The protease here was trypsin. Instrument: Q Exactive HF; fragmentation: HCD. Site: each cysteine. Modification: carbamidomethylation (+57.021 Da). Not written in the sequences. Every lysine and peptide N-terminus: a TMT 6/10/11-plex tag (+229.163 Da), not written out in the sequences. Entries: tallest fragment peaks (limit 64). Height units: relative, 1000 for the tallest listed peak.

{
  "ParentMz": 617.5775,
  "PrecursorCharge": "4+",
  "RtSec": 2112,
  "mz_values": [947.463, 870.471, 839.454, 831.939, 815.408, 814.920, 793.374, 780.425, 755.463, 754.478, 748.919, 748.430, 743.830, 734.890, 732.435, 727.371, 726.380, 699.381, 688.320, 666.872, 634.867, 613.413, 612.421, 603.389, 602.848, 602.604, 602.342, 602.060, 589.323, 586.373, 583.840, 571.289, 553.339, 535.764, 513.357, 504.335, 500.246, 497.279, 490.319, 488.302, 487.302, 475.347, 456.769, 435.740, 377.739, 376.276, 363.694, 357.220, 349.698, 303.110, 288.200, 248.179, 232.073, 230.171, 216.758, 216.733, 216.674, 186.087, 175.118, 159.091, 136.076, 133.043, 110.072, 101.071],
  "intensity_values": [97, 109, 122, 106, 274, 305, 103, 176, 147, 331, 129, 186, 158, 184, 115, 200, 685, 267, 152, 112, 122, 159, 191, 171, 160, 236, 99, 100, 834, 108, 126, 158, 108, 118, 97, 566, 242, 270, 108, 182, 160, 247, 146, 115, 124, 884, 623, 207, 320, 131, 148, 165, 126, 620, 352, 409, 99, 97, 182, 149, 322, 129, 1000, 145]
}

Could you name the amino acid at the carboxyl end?
Lysine, i.e. K.

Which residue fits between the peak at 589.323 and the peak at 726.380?
gap=137.057; residue=histidine (H); residue mass=137.059

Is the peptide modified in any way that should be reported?
Modifications to report: none.

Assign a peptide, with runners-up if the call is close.
LMDHICAACGQVQHLQK
ID confidence: near certain

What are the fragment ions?
H immonium at 110.072 | y1+ at 376.276 | b3+ at 589.323 | b4+ at 726.380 | b4++ at 363.694 | tag ion at 230.171 | y2+ at 504.335 | y4+ at 754.478 | y12++ at 814.920 | y10++ at 699.381 | b6++ at 500.246 | y11++ at 734.890 | y2-NH3+ at 487.302 | b11++ at 743.830 | b8++ at 571.289 | Q immonium at 101.071 | internal CAA at 303.110 | C(cam) immonium at 133.043 | internal CA at 232.073 | y8++ at 583.840 | y4++ at 377.739 | b5+ at 839.454 | b7++ at 535.764 | b12++ at 793.374 | internal GQ at 186.087

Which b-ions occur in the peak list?
b3, b4, b5, b6, b7, b8, b11 and b12.

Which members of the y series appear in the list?
y1, y2, y4, y8, y10, y11 and y12.